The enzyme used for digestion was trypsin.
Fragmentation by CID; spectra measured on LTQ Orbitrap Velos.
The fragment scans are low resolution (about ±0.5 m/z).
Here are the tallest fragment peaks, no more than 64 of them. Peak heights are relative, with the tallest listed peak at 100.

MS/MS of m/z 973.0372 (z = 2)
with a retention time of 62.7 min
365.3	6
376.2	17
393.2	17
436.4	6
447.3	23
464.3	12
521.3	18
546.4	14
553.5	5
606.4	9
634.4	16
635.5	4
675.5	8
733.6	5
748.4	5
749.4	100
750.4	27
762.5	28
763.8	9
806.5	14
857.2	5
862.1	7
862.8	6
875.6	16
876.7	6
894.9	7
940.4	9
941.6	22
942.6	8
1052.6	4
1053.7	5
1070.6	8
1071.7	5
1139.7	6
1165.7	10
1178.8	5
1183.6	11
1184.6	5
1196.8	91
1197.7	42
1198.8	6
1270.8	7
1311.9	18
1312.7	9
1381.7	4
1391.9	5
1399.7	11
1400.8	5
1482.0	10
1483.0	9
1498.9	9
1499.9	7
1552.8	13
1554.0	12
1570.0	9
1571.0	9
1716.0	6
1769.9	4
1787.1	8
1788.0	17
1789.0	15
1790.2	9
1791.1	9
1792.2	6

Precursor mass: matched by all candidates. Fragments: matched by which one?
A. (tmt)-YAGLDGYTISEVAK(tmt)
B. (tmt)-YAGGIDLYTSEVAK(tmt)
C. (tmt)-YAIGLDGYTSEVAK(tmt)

(A)
The counts of b and y ions that match are 23 for A, 17 for B and 18 for C.

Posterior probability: 0.99
Matched peaks: 376.2 y1; 447.3 y2; 546.4 y3; 675.5 y4; 762.5 y5; 875.6 y6; 1139.7 y8; 1196.8 y9; 1552.8 y13; 393.2 b1; 464.3 b2; 521.3 b3; 634.4 b4; 749.4 b5; 806.5 b6; 1070.6 b8; 1183.6 b9; 1270.8 b10; 1399.7 b11; 1498.9 b12; 1178.8 y9-H2O; 1052.6 b8-H2O; 1165.7 b9-H2O; 1381.7 b11-H2O; 365.3 a1; 436.4 a2; 606.4 a4; 635.5 b4 M+1; 750.4 b5 M+1; 876.7 y6 M+1; 1071.7 b8 M+1; 1184.6 b9 M+1; 1197.7 y9 M+1; 1400.8 b11 M+1; 1499.9 b12 M+1